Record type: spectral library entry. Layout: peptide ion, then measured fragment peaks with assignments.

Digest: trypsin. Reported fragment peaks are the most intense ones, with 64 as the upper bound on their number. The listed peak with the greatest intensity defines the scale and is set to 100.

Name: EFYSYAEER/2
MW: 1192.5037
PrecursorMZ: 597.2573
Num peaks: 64
102.053 9
110.070 28
112.085 3
115.086 11
120.080 25 Imm-F
127.077 5
129.099 45
130.065 9
136.075 100 Imm-Y
147.099 13
155.065 15
171.109 9
175.119 28 y1
181.106 3
183.106 9
199.100 5
201.117 11
215.128 3
223.118 14
226.119 21
231.113 21
233.091 7
249.124 52 a2
251.110 11
255.145 16
259.109 7 b2-H2O
262.137 4
269.101 4
272.173 4
277.119 13 b2
283.142 5
285.200 4
304.160 20 y2
337.153 4
354.177 7
373.227 5
433.206 9 y3
451.252 7
458.252 29
491.191 7
504.241 35 y4
508.242 6
570.341 8
573.327 11
617.311 6
667.305 45 y5
685.351 6
695.340 5
736.326 7 y6-H2O
749.349 4
754.337 92 y6
760.344 27
771.379 26
797.458 4
810.360 5
873.423 7
894.516 19
894.521 5
899.390 6 y7-H2O
917.400 73 y7
925.408 5
952.462 5
1069.548 6
1175.588 4
Estimated probability: 99%

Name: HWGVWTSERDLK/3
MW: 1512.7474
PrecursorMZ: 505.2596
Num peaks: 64
102.056 11 Imm-E
103.134 3
110.071 100 Imm-H
116.071 3
118.086 5
120.080 20
129.101 82 y1-H2O
130.074 40
136.075 45
138.065 4
143.110 5
147.106 43
149.043 6
159.091 40 Imm-W
174.158 22
185.154 4
187.103 8
195.092 4
201.122 5
223.137 5
244.132 15
260.197 23 y2
272.149 3
292.129 8
296.151 25 a2
301.058 6
324.146 27 b2
341.196 8
381.168 6 b3
417.038 7
451.233 4
452.243 5 a4
476.274 5
480.237 16 b4
488.203 6
517.353 10
541.260 18
547.367 7
589.258 8
619.304 5
652.408 6
666.321 6 b5
684.339 8
718.398 30
747.398 20 y6
756.403 8
775.337 8
829.430 16
834.405 4
846.449 5
848.448 22 y7
858.507 8
859.444 5
929.548 8
931.427 22
991.522 4
1009.518 34
1034.528 18 y8
1044.508 7
1117.510 16
1139.526 5 b9
1190.613 6 y10
1254.568 23 b10
1376.700 7 y11
Estimated probability: 90%